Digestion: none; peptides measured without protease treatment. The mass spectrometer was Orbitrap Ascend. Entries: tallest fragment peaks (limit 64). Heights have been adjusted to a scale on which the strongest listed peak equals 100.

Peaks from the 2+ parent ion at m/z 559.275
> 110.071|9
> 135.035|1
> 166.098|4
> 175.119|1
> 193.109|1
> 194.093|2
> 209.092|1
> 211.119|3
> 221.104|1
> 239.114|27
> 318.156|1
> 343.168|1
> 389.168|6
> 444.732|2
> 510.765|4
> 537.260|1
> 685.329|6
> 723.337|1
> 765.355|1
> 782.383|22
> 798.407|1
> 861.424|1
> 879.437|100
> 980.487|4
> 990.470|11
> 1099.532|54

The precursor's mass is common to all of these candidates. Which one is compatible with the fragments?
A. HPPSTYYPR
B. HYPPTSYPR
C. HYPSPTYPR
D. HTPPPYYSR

D.

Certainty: very high
Fragment ions: 175.119 = y1 | 685.329 = y5 | 343.168 = y5^2+ | 782.383 = y6 | 879.437 = y7 | 980.487 = y8 | 239.114 = b2 | 765.355 = y6-NH3 | 861.424 = y7-H2O | 221.104 = b2-H2O | 318.156 = b3-H2O | 211.119 = a2 | 110.071 = imm H